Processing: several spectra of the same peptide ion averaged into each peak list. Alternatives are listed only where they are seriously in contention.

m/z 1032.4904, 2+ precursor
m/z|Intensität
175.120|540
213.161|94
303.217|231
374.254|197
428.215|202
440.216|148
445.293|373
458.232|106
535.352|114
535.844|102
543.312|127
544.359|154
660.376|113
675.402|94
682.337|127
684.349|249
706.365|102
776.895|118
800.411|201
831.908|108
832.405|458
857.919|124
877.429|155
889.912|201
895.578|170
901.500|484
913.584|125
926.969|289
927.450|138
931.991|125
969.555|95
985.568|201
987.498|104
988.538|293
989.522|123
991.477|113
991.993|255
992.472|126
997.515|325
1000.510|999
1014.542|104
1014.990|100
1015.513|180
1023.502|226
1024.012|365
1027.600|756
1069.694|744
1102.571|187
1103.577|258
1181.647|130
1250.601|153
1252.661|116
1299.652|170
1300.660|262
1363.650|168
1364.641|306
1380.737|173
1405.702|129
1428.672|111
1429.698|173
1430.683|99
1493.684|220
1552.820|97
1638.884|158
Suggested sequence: ATIDGLENM[Oxidation]N[Deamidated]SPEMVAAKR
Reliability: 85%
Alternative assignments: ATIDGLEN[Deamidated]M[Oxidation]NSPEMVAAKR (10%)
The doubt is over which residue is modified.
Molecular formula: C84H142N24O32S2; Theoretical neutral mass: 2062.9663 Da; Explained intensity: 46%; From protein: Small ribosomal subunit protein uS5 (rpsE, P0A7W1)
Identified fragments (top candidate): 1000.51 -> p-CH4SO^2, 175.12 -> y1, 901.50 -> y8, 832.41 -> y15^2, 445.29 -> y4, 1024.01 -> p-H2O^2 M+1, 1364.64 -> y12, 988.54 -> y9, 1300.66 -> y12-CH4SO, 303.22 -> y2, 1023.50 -> p-H2O^2, 1493.68 -> y13, 889.91 -> y16^2, 800.41 -> y15-CH4SO^2, 374.25 -> y3, 1429.70 -> y13-CH4SO, 544.36 -> y5, 1250.60 -> y11, 440.22 -> b5-H2O, 857.92 -> y16-CH4SO^2, 458.23 -> b5, 1430.68 -> y13-CH4SO M+1, 675.40 -> y6

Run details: The sample material stems from Escherichia coli. The method of fragmentation was HCD.